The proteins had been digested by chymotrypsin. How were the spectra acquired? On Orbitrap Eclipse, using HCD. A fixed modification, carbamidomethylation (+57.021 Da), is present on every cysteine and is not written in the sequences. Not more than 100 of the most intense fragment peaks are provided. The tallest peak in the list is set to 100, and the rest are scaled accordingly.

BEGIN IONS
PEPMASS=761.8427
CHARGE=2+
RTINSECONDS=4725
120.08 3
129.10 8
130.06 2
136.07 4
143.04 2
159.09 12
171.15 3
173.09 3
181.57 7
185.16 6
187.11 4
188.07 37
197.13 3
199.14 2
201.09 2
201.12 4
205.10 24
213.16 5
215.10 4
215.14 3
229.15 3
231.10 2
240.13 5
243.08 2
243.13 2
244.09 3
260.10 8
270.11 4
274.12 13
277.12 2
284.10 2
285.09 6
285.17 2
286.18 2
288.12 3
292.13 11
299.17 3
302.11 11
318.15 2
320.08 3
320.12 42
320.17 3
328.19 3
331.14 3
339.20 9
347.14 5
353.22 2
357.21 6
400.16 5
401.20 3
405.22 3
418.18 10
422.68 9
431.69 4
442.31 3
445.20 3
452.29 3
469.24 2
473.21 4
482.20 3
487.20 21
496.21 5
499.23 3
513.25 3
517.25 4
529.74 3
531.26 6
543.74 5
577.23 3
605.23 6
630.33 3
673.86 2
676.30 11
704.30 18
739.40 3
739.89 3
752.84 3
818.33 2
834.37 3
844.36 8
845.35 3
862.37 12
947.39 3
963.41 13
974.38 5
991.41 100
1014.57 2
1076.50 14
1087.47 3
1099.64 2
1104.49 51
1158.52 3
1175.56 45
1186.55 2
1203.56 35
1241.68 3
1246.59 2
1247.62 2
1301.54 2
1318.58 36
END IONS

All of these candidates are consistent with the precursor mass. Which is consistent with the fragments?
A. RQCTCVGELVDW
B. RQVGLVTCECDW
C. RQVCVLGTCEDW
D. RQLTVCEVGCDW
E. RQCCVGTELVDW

Candidate E: RQCCVGTELVDW. Compare the matched b and y ions: 11 for A, 5 for B, 5 for C, 5 for D and 13 for E.

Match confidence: confident
Ion assignments: 205.10 y1; 320.12 y2; 285.17 b2; 445.20 b3; 605.23 b4; 704.30 b5; 862.37 b7; 431.69 b7++; 991.41 b8; 496.21 b8++; 1104.49 b9; 1203.56 b10; 1318.58 b11; 302.11 y2-H2O; 844.36 b7-H2O; 845.35 b7-NH3; 422.68 b7-H2O++; 974.38 b8-NH3; 487.20 b8-H2O++; 1087.47 b9-NH3; 543.74 b9-H2O++; 676.30 a5; 834.37 a7; 963.41 a8; 1076.50 a9; 1175.56 a10; 752.84 parent-H2O++; 185.16 LV-CO internal; 187.11 VD-CO internal; 213.16 LV internal; 215.10 VD internal; 215.14 EL-CO internal; 231.10 TE internal; 243.13 EL internal; 260.10 CV internal; 270.11 GTE-H2O internal; 288.12 GTE internal; 328.19 LVD internal; 401.20 GTEL internal; 418.18 CVGT internal; 159.09 immonium W